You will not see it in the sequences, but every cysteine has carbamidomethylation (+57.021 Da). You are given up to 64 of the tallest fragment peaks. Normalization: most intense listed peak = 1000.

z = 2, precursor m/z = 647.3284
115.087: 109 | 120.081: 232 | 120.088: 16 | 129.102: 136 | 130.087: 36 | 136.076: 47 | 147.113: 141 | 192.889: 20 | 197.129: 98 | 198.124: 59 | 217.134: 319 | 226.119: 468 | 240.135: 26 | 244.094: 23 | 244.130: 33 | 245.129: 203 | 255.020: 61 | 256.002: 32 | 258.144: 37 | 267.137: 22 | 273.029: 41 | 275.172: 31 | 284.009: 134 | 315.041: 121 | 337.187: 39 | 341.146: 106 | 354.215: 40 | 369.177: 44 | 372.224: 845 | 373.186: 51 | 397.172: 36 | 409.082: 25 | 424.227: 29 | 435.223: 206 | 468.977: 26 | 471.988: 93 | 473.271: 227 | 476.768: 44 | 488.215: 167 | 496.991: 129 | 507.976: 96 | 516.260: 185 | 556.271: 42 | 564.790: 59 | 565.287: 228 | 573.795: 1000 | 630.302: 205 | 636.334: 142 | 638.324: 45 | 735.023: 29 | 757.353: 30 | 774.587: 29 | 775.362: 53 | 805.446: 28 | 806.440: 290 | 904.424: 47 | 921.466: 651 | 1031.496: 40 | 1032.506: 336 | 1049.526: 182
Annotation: {"147.11": "y1 +K", "275.17": "y2 +Q", "372.22": "y3 +P", "473.27": "y4 +T", "636.33": "y5 +Y", "806.44": "y7 +GL", "921.47": "y8 +N(+0.98)", "1049.53": "y9 +Q", "573.80": "y10^2 +P", "245.13": "b2 +FP", "373.19": "b3 +Q", "488.22": "b4 +N(+0.98)", "129.10": "y1-H2O", "130.09": "y1-NH3", "258.14": "y2-NH3", "354.22": "y3-H2O", "1032.51": "y9-NH3", "516.26": "y9-H2O^2", "564.79": "y10-H2O^2", "565.29": "y10-NH3^2", "904.42": "b8-H2O", "217.13": "a2", "638.32": "parent-H2O^2", "198.12": "internal-PQ-CO", "226.12": "internal-PQ", "244.09": "internal-QN(+0.98)", "341.15": "internal-PQN(+0.98)", "435.22": "internal-GLYT", "120.08": "imm. F", "136.08": "imm. Y"}
Sequence: FPQN(+0.98)GLYTPQK (near certain)
Elemental formula: C60H88N14O18
Monoisotopic mass: 1292.6401 Da
Explained intensity: 79%
Precursor neutral mass: 1292.642 Da
Residues the ladder does not order: G5-L6

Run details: The analysed material came from Homo sapiens. Proteolysis: trypsin. Acquired with HCD fragmentation.